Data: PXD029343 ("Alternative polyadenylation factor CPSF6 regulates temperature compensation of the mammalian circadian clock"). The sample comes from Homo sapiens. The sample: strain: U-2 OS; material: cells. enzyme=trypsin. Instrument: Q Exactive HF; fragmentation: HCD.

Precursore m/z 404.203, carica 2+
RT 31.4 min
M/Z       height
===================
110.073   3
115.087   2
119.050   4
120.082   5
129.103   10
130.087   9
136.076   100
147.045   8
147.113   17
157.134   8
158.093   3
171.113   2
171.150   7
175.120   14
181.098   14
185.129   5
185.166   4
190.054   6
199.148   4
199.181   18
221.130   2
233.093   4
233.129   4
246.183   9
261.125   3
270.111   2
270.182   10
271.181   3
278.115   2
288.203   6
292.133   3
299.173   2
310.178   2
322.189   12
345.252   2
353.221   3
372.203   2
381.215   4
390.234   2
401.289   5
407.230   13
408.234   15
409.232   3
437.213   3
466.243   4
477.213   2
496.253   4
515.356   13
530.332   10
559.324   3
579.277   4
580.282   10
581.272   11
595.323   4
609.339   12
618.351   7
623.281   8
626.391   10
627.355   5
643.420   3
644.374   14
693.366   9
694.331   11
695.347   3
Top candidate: (ac)-M(ox)DLSGVK (confidence 0.70); else LAADDFR (confidence 0.05)
Another sequence also explains some of the peaks.
Annotation for the leading candidate:
147.113,y1+
246.183,y2+
390.234,y4+
618.351,y6+
190.054,b1+
129.103,y1-H2O+
130.087,y1-NH3+
372.203,prec-CH4SO++